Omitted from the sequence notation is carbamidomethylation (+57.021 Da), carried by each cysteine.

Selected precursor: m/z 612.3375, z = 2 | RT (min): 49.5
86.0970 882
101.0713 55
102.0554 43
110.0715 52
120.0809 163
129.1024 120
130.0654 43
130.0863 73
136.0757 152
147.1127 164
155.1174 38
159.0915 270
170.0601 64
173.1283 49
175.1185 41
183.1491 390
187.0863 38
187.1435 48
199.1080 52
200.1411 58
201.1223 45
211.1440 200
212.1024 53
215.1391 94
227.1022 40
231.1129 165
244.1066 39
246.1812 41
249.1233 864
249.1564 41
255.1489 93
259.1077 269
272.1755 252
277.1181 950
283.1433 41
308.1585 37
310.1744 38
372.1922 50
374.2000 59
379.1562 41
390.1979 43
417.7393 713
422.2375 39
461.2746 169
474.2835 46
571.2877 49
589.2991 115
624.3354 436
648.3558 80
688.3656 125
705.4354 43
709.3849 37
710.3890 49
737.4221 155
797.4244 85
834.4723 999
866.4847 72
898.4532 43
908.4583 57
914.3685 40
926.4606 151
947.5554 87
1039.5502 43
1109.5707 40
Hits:
1. EFLPIYSQVK	confident, 99%
Calculated monoisotopic mass: 1222.6598 Da | Explained intensity: 74% | Protein: Myosin light chain alkali (PSYICH_LOCUS12988, A0A9P0GK47) | Species: Psylliodes chrysocephalus | Specificity: one end was not made by the enzyme | Order taken from the database: E1-F2, S7-Q8
Peak assignments: 147.1127 is y1, 246.1812 is y2, 461.2746 is y4, 624.3354 is y5, 737.4221 is y6, 834.4723 is y7, 417.7393 is y7^2, 947.5554 is y8, 474.2835 is y8^2, 277.1181 is b2, 390.1979 is b3, 129.1024 is y1-H2O, 130.0863 is y1-NH3, 259.1077 is b2-H2O, 372.1922 is b3-H2O, 102.0554 is a1, 249.1233 is a2, 183.1491 is int. LP-CO, 211.1440 is int. LP, 589.2991 is int. PIYSQ, 688.3656 is int. PIYSQV, 86.0970 is L/I immonium, 101.0713 is Q immonium, 120.0809 is F immonium, 136.0757 is Y immonium

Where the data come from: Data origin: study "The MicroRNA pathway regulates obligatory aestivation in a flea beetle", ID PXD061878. The sample is from Psylliodes chrysocephalus. Digestion was done with trypsin. Mass spectrometer Q Exactive, fragmentation HCD.